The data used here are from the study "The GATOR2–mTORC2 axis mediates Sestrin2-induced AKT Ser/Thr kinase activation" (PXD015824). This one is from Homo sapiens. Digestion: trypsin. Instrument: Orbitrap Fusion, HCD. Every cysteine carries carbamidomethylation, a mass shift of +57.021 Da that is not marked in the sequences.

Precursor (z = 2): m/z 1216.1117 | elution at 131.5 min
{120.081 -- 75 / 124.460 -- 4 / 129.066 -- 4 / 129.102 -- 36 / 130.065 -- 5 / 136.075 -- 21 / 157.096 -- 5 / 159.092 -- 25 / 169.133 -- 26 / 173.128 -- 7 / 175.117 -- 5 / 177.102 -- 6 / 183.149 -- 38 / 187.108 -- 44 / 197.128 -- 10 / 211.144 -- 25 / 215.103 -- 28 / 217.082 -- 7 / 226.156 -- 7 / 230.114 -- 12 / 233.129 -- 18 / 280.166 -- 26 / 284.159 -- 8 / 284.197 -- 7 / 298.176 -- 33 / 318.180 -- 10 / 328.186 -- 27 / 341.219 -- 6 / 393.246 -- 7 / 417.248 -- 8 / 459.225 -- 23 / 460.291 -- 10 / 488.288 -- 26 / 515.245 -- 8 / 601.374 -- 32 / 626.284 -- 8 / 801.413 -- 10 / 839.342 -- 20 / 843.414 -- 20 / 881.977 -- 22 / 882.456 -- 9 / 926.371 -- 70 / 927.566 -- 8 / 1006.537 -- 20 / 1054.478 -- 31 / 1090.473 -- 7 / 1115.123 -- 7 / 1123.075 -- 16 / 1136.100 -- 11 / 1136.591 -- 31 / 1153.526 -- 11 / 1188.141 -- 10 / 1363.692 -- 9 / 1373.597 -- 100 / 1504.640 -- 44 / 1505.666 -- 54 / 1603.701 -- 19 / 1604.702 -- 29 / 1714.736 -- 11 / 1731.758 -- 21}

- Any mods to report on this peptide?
  Negative.

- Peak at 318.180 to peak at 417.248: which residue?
  Spacing 99.068 -> valine (V), residue mass 99.068.

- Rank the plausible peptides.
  {"GFLVALVQVMPWCSPQEWQR": "99%"}

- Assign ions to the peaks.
  1373.597: y(10), 120.081: imm. F, 1504.640: y(11), 601.374: b(6), 1604.702: y(12) isotope, 488.288: b(5), 159.092: imm. W, 1731.758: y(13), 843.414: y(6), 1603.701: y(12), 1714.736: y(13)-NH3, 318.180: b(3), 460.291: a(5), 927.566: b(9), 417.248: b(4), 1090.473: y(8), 284.197: LVA internal, 341.219: LVQ internal, 177.102: a(2), 175.117: y(1)

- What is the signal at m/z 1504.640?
  The peak at m/z 1504.640 comes from y(11), that is, the last 11 residues (MPWCSPQEWQR), charge 1+.

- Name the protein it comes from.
  Gem-associated protein 4 (GEMIN4, P57678), residues 852 to 871.

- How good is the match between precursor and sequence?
  Calculated m/z: 1216.1061; error: +4.6 ppm.